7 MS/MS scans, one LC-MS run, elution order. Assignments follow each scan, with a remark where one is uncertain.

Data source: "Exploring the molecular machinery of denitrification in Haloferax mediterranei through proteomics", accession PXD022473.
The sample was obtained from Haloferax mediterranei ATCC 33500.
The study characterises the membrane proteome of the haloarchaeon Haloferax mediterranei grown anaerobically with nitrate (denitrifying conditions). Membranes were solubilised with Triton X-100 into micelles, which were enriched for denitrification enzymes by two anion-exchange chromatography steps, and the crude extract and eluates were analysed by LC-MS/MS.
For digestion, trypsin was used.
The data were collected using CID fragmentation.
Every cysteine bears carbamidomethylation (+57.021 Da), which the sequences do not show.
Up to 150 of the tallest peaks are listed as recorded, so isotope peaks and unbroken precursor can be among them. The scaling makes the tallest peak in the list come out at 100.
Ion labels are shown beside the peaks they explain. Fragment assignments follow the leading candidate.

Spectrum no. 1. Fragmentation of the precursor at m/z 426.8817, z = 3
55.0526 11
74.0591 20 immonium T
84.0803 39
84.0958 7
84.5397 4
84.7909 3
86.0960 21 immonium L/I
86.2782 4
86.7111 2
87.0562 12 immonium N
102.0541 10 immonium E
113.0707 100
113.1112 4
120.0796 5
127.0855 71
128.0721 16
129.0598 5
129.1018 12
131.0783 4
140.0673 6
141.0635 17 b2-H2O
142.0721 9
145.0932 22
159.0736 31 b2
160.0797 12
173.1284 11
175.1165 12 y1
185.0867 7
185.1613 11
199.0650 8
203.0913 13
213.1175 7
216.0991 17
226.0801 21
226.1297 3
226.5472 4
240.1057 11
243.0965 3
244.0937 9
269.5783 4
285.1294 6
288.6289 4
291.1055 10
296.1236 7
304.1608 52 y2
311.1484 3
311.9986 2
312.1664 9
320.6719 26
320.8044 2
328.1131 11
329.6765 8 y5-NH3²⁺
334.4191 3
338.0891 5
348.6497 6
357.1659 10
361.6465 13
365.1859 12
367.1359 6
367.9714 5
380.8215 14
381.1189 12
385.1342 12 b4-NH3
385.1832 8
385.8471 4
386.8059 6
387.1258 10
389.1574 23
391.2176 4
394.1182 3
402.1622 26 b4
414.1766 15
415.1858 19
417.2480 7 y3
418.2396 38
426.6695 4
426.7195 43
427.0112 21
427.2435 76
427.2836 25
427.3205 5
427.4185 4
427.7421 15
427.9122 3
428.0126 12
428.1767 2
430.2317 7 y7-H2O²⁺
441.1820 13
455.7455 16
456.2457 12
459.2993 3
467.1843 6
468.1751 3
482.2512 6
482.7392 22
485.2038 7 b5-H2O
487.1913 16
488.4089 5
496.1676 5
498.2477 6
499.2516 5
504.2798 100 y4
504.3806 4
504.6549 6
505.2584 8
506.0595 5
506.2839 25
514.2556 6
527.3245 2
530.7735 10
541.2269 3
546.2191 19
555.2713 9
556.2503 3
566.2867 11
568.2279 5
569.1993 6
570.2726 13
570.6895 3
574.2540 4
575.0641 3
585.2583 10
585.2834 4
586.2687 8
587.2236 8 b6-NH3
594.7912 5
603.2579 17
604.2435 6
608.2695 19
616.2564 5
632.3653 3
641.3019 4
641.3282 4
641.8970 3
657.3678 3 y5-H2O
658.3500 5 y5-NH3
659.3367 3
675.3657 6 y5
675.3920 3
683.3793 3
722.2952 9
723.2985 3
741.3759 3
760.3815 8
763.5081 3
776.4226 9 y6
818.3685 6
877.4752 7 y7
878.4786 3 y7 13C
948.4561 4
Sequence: GTNETTK[+43.0058]SIER
Confidence in the match: 0.90
Modifications: carbamylation on K7; Intensity explained: 22%; Organism: Haloferax mediterranei

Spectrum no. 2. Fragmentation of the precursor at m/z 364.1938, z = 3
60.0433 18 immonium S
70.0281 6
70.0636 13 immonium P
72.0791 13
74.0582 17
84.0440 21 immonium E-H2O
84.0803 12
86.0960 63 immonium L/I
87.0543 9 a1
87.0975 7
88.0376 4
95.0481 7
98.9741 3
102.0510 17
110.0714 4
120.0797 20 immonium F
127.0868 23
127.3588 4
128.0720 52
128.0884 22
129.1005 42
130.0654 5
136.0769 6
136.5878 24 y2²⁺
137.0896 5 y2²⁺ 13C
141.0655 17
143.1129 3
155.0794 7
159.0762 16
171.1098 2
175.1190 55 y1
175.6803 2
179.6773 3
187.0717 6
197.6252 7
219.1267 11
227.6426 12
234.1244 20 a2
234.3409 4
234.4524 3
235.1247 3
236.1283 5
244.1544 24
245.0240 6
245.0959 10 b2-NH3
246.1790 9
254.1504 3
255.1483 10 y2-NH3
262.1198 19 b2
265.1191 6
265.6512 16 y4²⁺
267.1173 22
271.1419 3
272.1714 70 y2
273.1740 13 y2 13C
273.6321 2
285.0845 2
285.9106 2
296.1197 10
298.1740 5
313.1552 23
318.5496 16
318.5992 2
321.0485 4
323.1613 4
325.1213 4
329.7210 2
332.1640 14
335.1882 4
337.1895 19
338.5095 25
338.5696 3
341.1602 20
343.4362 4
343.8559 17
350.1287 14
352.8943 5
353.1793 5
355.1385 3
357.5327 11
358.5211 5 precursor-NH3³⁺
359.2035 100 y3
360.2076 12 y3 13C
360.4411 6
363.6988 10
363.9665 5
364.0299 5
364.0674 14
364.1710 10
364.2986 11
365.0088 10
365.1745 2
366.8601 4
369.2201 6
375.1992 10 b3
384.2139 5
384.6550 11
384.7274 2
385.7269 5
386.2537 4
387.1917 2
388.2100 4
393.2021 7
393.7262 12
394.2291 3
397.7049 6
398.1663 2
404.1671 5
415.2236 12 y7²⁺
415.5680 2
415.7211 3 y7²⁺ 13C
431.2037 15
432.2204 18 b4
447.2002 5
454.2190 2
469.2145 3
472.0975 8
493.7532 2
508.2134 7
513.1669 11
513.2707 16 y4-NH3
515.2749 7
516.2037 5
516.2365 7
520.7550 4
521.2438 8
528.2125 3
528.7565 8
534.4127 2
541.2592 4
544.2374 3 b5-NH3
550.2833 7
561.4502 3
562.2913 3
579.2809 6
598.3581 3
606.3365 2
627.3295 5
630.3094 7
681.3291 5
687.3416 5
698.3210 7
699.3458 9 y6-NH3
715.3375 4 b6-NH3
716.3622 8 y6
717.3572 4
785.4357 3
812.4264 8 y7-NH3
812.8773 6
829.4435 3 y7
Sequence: NFLGEK[+43.0058]SPR
Confidence in the match: 0.90
Modifications: carbamylation on K6; Intensity explained: 38%; Organism: Haloferax mediterranei

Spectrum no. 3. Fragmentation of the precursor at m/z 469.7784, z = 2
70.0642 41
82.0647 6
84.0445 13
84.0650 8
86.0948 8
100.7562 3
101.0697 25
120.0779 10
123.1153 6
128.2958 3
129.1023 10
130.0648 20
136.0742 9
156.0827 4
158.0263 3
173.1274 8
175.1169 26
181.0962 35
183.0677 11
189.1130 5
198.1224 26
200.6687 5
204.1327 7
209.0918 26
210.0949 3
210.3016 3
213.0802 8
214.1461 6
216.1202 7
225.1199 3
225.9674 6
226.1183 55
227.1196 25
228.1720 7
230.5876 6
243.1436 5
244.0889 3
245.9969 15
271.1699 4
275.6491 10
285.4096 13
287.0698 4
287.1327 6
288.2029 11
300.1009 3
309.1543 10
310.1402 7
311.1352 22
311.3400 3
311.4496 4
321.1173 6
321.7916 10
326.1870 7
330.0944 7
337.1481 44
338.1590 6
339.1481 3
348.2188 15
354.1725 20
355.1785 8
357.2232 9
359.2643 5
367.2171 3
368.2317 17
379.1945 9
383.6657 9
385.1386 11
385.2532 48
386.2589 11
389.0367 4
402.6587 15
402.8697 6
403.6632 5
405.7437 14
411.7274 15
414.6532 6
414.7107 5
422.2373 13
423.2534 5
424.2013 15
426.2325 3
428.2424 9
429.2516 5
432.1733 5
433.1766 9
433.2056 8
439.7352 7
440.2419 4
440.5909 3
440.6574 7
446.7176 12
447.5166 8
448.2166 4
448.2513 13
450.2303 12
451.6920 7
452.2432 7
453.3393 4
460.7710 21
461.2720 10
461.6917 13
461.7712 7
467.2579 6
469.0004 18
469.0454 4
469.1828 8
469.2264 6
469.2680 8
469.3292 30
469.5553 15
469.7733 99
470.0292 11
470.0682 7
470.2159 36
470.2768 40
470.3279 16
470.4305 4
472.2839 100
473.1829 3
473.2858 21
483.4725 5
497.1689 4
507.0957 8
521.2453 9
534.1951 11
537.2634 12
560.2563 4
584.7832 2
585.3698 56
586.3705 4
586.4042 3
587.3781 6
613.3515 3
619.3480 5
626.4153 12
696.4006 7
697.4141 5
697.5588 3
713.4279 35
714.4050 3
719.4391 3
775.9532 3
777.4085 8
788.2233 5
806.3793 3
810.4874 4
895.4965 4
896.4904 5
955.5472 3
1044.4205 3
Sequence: unassigned

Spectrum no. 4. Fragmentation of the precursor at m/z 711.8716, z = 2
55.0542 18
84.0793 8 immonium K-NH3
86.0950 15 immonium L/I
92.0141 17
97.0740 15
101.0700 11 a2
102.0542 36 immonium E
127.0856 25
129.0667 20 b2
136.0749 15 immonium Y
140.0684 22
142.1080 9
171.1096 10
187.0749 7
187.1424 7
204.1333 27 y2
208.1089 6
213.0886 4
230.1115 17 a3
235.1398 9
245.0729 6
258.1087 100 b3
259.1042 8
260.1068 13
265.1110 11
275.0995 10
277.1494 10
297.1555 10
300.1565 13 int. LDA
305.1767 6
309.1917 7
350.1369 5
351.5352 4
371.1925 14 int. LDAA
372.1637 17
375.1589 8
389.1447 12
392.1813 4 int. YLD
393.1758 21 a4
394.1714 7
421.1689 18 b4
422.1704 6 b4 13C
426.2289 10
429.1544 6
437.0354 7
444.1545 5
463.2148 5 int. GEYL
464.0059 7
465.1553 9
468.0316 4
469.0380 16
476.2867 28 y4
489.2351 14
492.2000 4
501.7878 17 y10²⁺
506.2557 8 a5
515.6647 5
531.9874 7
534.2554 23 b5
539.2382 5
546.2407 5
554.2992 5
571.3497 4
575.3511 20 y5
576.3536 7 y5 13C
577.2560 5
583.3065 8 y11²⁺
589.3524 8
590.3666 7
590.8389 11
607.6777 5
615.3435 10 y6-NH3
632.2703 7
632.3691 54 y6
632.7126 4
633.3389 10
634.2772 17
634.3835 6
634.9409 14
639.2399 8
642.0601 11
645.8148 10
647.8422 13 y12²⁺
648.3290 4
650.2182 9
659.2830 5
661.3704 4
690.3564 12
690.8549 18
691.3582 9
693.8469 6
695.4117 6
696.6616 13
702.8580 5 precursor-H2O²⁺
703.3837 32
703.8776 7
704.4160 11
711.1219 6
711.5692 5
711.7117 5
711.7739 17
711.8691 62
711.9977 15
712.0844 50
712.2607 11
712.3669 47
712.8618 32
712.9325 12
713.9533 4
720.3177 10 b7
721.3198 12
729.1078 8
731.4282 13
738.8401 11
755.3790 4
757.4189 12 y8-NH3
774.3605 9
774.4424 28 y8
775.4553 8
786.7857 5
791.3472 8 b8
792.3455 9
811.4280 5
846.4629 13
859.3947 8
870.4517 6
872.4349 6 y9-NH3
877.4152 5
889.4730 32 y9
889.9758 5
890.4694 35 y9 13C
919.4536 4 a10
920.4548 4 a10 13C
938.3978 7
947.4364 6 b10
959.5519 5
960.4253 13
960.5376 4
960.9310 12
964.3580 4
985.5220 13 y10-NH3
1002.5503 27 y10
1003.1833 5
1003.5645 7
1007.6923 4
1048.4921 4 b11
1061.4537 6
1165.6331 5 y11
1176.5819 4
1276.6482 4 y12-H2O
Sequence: AGEYLDAAGVTK[+43.0058]GK
Confidence in the match: 0.85
Modifications: carbamylation on K12; Intensity explained: 39%; Organism: Haloferax mediterranei

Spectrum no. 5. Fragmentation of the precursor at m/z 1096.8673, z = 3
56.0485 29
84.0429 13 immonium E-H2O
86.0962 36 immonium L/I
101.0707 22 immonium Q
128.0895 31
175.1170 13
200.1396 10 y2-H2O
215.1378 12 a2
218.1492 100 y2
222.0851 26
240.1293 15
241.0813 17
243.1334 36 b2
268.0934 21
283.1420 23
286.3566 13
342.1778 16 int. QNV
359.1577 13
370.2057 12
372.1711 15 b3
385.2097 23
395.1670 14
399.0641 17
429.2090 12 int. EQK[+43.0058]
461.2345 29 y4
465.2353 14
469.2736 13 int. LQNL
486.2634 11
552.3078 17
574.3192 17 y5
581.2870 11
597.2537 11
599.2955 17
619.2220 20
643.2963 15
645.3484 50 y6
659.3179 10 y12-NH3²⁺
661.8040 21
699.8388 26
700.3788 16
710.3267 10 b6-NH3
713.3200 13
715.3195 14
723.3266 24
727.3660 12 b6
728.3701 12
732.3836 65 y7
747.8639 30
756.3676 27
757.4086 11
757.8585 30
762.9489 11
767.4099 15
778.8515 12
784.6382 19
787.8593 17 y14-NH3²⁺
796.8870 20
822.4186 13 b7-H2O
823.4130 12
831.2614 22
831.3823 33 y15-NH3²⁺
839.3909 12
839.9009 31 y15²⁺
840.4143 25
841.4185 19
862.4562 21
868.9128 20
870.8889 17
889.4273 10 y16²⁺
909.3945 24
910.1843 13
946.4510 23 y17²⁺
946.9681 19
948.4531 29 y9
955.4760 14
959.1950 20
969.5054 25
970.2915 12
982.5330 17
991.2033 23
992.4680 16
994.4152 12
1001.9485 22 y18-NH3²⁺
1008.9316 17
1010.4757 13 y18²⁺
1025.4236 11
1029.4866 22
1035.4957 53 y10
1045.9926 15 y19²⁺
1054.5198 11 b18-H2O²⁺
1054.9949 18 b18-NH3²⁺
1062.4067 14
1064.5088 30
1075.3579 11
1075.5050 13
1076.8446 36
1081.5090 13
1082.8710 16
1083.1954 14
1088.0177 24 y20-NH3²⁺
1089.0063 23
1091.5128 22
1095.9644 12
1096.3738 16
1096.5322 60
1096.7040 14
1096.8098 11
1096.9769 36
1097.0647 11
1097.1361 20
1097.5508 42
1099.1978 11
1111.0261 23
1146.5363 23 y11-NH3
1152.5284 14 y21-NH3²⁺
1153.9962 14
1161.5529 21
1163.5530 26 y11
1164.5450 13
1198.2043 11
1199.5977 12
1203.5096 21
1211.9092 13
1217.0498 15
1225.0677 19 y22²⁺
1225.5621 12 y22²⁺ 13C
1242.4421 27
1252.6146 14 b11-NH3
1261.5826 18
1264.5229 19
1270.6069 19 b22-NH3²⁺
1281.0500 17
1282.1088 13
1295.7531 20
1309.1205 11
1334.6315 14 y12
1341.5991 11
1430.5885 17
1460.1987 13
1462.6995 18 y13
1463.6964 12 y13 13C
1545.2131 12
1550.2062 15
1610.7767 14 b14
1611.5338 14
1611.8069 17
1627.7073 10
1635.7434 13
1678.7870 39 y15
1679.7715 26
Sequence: LEELQNLQETAQNVSEQK[+43.0058]QSSESALNEAK
Confidence in the match: 0.80

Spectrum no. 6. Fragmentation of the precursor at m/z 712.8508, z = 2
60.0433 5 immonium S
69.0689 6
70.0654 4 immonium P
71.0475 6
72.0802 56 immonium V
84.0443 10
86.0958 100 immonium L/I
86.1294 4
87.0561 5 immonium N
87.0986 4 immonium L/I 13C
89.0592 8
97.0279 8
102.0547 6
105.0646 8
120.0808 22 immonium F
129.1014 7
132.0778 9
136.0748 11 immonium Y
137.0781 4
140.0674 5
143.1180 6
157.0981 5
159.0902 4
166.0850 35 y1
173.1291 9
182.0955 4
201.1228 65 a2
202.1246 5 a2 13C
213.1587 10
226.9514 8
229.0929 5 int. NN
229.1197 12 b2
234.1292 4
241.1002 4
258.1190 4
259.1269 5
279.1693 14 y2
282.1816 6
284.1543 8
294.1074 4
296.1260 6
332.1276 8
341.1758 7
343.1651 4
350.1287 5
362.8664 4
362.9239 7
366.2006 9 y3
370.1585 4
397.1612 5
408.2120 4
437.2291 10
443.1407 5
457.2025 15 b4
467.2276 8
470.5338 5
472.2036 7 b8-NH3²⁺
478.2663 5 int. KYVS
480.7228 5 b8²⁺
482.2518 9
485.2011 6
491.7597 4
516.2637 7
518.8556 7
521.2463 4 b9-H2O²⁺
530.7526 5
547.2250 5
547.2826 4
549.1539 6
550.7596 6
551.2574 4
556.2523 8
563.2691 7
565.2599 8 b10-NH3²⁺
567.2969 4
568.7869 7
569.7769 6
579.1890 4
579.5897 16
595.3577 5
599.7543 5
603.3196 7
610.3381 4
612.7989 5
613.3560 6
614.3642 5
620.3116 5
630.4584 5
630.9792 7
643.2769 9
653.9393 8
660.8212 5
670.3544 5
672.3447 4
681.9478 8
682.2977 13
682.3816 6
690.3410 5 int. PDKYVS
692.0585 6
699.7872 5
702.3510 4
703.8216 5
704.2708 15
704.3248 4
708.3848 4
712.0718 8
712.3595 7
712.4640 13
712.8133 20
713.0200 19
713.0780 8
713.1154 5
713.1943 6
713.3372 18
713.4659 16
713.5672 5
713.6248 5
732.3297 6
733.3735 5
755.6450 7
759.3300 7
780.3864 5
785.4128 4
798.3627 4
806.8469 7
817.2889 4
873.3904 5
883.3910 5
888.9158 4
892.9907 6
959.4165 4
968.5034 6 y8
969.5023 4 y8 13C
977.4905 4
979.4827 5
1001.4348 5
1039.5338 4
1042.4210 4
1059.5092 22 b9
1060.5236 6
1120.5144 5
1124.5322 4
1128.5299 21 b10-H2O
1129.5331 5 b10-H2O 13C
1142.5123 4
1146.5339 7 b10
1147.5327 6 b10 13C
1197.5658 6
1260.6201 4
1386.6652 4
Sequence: DINNPDKYVSLF
Confidence in the match: 0.90
Modifications: none; Intensity explained: 38%; Organism: Haloferax mediterranei; Cleavage: one end was not made by the enzyme

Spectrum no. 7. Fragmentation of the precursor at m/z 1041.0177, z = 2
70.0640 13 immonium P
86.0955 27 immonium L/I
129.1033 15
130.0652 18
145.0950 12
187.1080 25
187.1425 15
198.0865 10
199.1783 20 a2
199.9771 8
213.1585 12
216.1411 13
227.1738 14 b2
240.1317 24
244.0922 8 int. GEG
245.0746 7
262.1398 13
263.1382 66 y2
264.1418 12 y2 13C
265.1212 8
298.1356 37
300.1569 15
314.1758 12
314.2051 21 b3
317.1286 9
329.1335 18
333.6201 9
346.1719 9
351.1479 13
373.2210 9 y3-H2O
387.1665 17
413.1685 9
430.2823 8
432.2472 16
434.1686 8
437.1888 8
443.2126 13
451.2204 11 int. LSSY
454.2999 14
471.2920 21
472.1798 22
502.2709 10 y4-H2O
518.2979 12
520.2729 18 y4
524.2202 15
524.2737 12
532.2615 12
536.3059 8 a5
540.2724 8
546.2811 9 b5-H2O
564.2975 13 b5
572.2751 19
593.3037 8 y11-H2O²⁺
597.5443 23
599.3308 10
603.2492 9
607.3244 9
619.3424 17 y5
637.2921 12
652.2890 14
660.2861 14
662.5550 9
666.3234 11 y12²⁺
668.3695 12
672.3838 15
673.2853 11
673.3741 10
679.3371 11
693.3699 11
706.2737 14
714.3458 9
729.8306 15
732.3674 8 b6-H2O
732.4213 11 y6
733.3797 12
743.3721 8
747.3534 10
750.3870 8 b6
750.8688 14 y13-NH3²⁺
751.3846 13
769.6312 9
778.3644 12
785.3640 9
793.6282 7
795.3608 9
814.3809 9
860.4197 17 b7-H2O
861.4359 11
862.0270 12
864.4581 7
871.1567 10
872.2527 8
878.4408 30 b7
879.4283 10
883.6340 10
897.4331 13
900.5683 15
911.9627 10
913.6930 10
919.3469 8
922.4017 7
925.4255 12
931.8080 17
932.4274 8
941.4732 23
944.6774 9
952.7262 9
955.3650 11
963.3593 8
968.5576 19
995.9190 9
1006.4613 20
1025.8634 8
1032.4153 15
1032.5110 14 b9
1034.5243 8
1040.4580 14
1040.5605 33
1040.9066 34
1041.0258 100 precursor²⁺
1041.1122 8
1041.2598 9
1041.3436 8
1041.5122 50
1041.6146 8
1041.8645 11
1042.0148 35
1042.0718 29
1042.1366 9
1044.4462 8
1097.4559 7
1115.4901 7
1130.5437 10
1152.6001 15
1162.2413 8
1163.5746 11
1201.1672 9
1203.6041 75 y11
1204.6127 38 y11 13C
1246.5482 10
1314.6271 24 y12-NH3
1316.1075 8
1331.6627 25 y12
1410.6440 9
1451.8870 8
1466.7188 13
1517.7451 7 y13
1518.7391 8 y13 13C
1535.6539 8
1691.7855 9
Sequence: LLSSYWQPGEGMLVEKPF
Confidence in the match: 0.90
Modifications: none; Intensity explained: 31%; Organism: Haloferax mediterranei; Cleavage: one end was not made by the enzyme